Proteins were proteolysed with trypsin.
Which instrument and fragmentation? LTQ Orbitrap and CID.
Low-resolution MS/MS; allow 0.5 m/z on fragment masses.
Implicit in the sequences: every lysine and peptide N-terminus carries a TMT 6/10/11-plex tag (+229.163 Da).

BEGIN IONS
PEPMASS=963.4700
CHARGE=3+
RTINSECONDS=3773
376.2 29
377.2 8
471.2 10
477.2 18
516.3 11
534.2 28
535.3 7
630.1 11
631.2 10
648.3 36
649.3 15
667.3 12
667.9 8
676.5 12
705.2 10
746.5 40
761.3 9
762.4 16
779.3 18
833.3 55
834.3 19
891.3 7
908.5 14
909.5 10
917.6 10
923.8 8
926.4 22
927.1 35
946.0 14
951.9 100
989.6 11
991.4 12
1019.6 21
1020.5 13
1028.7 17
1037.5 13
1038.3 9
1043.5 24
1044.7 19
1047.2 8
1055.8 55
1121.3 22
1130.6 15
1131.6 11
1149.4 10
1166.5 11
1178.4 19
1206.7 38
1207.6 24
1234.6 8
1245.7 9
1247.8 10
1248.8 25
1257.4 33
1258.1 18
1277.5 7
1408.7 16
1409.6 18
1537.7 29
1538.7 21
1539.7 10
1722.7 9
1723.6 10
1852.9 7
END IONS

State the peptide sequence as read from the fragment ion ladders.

Precursor record: m/z 963.4700 | charge 3+ | neutral mass 2887.388 Da.

Start at 19.018 (water plus a proton) and follow the y series from the C-terminus:
y1 376.2: +357.2 = K(+229.16)
y2 477.2: +101.0 = T
y3 534.2: +57.0 = G
y4 648.3: +114.1 = N
y5 779.3: +131.0 = M
y6 908.5: +129.2 = E
y7 1037.5: +129.0 = E
y8 1166.5: +129.0 = E
Delta mass, final y ion to intact peptide (MH+): 1721.9 = a gap (residues unknown)

The b series goes from the N-terminus, and its starting value is a proton (1.007):
b2 471.2: +470.2 = possibly L/I + Q, after taking off the terminal +229.16 (order not shown)
b4 746.5: +275.3 = possibly F + Q, or M(+15.99) + Q (order not shown)
b5 833.3: +86.8 = S
b7 1043.5: +210.2 = possibly L/I + P (order not shown)
b8 1130.6: +87.1 = S
b9 1245.7: +115.1 = D
b10 1408.7: +163.0 = Y
b11 1537.7: +129.0 = E
b13 1722.7: +185.0 = possibly A + N, or G + Q (order not shown)

The steps fix <gap 470.2><gap 275.3>S<gap 210.2>SDYE<gap 185.0>EEEMNGTK, where a mass stands for residues that they leave open.

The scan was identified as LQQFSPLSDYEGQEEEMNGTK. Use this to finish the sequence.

470.2 Da is [+229.1629]-LQ, whose residues add up to 470.306.
275.3 Da is QF, whose residues add up to 275.127.
210.2 Da is PL, whose residues add up to 210.137.
185.0 Da is GQ, whose residues add up to 185.080.
Calculated mass 2887.395 Da; observed 2887.388 Da.

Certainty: 99%
Fragment annotation: [(376.2, "y1"), (377.2, "y1 13C"), (471.2, "b2"), (477.2, "y2"), (516.3, "y3-H2O"), (534.2, "y3"), (535.3, "y3 13C"), (648.3, "y4"), (649.3, "y4 13C"), (667.3, "y10-H2O(2+)"), (676.5, "y10(2+)"), (705.2, "b10(2+)"), (746.5, "b4"), (761.3, "y5-H2O"), (762.4, "y5-NH3"), (779.3, "y5"), (833.3, "b5"), (834.3, "b5 13C"), (891.3, "y6-NH3"), (908.5, "y6"), (909.5, "y6 13C"), (917.6, "b14-H2O(2+)"), (923.8, "y14(2+)"), (926.4, "b14(2+)"), (991.4, "b15(2+)"), (1028.7, "y16(2+)"), (1037.5, "y7"), (1043.5, "b7"), (1044.7, "b7 13C"), (1047.2, "b16-NH3(2+)"), (1055.8, "b16(2+)"), (1121.3, "b17(2+)"), (1130.6, "b8"), (1131.6, "b8 13C"), (1149.4, "y8-NH3"), (1166.5, "y8"), (1178.4, "b18(2+)"), (1206.7, "b19(2+)"), (1245.7, "b9"), (1257.4, "b20(2+)"), (1277.5, "y9-NH3"), (1408.7, "b10"), (1537.7, "b11"), (1538.7, "b11 13C"), (1722.7, "b13"), (1723.6, "b13 13C")]